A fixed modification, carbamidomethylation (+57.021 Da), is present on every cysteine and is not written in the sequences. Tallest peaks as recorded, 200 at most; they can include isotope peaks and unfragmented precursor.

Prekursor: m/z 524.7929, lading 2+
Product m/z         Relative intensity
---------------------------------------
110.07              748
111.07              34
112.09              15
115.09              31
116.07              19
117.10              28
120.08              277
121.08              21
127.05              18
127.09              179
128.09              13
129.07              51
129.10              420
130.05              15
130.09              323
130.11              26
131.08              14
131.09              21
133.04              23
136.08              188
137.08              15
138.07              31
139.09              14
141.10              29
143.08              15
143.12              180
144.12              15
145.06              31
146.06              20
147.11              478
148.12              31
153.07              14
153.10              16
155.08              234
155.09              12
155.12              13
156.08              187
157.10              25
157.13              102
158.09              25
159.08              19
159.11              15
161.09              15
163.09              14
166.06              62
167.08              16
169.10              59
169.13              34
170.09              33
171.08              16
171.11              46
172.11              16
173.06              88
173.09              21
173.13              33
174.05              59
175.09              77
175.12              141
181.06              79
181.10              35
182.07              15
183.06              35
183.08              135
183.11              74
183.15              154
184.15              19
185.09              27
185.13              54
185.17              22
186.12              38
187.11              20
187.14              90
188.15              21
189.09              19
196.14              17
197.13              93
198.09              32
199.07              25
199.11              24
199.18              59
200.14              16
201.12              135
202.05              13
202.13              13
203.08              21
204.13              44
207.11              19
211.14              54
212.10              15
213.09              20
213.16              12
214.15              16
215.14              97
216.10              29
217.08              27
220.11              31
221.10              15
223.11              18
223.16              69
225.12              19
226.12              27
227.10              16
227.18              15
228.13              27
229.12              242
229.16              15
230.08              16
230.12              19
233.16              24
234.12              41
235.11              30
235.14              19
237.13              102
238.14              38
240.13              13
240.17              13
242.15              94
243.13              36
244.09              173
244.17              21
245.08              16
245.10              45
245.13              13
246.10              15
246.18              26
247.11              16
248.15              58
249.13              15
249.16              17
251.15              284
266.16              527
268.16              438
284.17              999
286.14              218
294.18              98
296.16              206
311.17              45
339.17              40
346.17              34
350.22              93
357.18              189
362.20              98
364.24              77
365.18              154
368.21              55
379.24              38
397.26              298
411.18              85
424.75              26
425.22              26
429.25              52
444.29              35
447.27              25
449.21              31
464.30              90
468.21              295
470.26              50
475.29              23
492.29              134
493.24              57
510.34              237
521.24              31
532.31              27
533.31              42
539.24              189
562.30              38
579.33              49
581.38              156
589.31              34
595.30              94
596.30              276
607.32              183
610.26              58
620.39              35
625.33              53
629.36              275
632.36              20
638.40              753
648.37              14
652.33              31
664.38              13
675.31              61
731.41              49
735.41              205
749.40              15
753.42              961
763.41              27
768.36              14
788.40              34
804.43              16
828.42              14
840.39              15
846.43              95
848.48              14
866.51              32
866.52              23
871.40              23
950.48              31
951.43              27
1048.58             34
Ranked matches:
1) (pyro)-QAIDGALLHK (99%)
Mods: cyclisation to pyroglutamate on the N-terminus; Elemental formula: C47H77N13O14; Monoisotopic mass: 1047.5713 Da; Mass error: -0.0 ppm; Bonds covered: 8 of 9; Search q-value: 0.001; From protein: Glutathione peroxidase (SFRICE_010899, A0A2H1VS44); Neutral mass: 1047.571 Da; Order not shown by the fragments: Q1-A2
Fragment annotation:
- 284.17: y2
- 753.42: y7
- 638.40: y6
- 110.07: immonium H
- 266.16: y2-H2O
- 147.11: y1
- 268.16: a3
- 129.10: y1-H2O
- 130.09: y1-NH3
- 397.26: y3
- 468.21: b5
- 251.15: int LH
- 229.12: int ID
- 510.34: y4
- 155.08: a2
- 286.14: int IDG
- 296.16: b3
- 735.41: y7-H2O
- 539.24: b6
- 357.18: int AIDG
- 244.09: int DGA
- 581.38: y5
- 201.12: int ID-CO
- 183.08: b2
- 157.13: int AI-CO
- 242.15: int GAL
- 173.06: int DG
- 411.18: b4
- 364.24: int LLH
- 223.16: int LH-CO
- 199.18: int LL-CO
- 368.21: y7-H2O²⁺
- 185.13: int AI
- 129.07: int GA
- 245.10: int DGA M+1
- 379.24: y3-H2O
- 111.07: immonium H M+1
- 1048.58: parent
- 866.51: y8
- 652.33: b7
- 145.06: int DG-CO
- 148.12: y1 M+1
- 521.24: b6-H2O
- 130.11: y1-H2O M+1
- 424.75: y8-H2O²⁺
- 131.09: y1-NH3 M+1
- 230.12: int ID M+1
- 246.10: int DGA M+2
- 227.18: int LL
- 202.13: int ID-CO M+1

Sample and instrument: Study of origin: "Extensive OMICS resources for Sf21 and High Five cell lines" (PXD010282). Organisms in this study: Spodoptera frugiperda and Trichoplusia ni. Protease used: trypsin. Where isotope peaks gave a fragment's charge, it was converted to its singly charged m/z.